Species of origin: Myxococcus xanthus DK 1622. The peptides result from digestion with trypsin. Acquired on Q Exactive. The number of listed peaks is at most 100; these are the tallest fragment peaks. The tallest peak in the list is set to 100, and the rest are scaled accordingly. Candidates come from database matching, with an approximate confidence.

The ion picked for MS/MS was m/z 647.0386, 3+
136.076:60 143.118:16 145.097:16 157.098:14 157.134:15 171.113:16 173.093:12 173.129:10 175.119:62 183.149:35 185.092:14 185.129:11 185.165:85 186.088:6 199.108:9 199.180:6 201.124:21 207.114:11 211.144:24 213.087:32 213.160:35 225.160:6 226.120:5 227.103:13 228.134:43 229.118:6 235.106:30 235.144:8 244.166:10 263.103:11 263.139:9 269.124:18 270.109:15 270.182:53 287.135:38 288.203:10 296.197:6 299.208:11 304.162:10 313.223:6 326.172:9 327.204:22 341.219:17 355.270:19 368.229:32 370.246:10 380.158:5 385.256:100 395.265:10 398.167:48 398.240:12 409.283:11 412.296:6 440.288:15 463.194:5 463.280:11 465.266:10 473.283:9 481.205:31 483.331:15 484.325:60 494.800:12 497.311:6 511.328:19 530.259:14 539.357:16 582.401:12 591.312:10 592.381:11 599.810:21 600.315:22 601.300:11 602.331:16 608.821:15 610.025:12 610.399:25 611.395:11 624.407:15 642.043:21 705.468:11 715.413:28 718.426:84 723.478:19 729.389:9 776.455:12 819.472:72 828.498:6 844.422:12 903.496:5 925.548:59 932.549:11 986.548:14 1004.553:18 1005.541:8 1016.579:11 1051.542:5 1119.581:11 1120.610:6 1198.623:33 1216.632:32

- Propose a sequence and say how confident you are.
  1) LVGLGVALPDGQTAYVPLR	near certain, 99%

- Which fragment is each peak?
    136.076 immonium Y
  143.118 int(GL-CO)
  145.097 int(TA-CO)
  157.098 int(VG)
  157.134 int(AL-CO)
  171.113 int(GL)
  173.093 int(TA)
  175.119 y1
  183.149 int(LP-CO)
  185.092 int(PD-CO)
  185.129 int(AL)
  185.165 a2
  186.088 int(GQ)
  207.114 int(AY-CO)
  211.144 int(LP)
  213.087 int(PD)
  213.160 b2
  228.134 int(GLG)
  235.106 int(AY)
  235.144 int(YV-CO)
  263.139 int(YV)
  269.124 int(GQT-H2O)
  270.109 int(PDG)
  270.182 b3
  287.135 int(GQT)
  288.203 y2
  326.172 int(LPD)
  327.204 int(VGLG)
  341.219 int(LGVA)
  368.229 y3-NH3
  385.256 y3
  398.167 int(PDGQ)
  440.288 b5
  465.266 y8-H2O^2+
  484.325 y4
  539.357 b6
  582.401 a7
  592.381 b7-H2O
  599.810 y11-H2O^2+
  600.315 y11-H2O^2+ isotope
  608.821 y11^2+
  610.399 b7
  705.468 b8-H2O
  718.426 y6
  723.478 b8
  819.472 y7
  986.548 y9-H2O
  1004.553 y9
  1119.581 y10
  1198.623 y11-H2O
  1216.632 y11
Looks chimeric with: KISSMKDLLPILEQVAR, 3+, precursor 647.71. Ions: y4 473.283, y6 715.413, y7 828.498, b8 903.496, y8 925.548, b9 1016.579